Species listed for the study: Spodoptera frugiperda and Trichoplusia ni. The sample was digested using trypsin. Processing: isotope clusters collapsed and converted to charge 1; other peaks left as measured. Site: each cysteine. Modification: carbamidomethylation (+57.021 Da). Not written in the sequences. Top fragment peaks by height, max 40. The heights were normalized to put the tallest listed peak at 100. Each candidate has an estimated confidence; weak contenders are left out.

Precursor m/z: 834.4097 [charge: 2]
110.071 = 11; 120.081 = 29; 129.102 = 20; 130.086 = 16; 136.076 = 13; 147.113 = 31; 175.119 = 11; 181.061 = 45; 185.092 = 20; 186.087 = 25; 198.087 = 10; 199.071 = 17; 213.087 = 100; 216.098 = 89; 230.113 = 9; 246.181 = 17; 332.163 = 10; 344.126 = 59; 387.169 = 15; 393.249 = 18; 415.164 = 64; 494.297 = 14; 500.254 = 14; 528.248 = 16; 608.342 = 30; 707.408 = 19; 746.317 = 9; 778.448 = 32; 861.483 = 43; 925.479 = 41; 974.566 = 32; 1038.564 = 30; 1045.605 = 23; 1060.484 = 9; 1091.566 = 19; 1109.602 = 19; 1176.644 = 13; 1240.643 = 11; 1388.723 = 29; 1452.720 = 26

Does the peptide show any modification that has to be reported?
Yes, it bears oxidation on M8.

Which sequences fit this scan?
SQPDMAIM(+15.99)AVNTFVK, near certain, 99%

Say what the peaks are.
120.08 [F immonium] | 129.10 [y1-H2O] | 130.09 [y1-NH3] | 147.11 [y1] | 185.09 [int. PD-CO] | 198.09 [b2-H2O] | 199.07 [b2-NH3] | 213.09 [int. PD] | 216.10 [b2] | 246.18 [y2] | 332.16 [int. AIM(+15.99)] | 344.13 [int. PDM] | 393.25 [y3] | 415.16 [int. PDMA] | 494.30 [y4] | 528.25 [int. PDMAI] | 608.34 [y5] | 707.41 [y6] | 778.45 [y7] | 861.48 [y8-CH4SO] | 925.48 [y8] | 974.57 [y9-CH4SO] | 1038.56 [y9] | 1045.61 [y10-CH4SO] | 1060.48 [b10] | 1109.60 [y10] | 1176.64 [y11-CH4SO] | 1240.64 [y11] | 1388.72 [y13-CH4SO] | 1452.72 [y13]

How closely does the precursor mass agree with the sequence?
Theory gives m/z 834.4102; the error is then -0.6 ppm.

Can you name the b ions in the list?
b2 and b10.

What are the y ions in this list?
y1, y2, y3, y4, y5, y6, y7, y8, y9, y10, y11 and y13.

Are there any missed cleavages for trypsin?
Zero missed sites.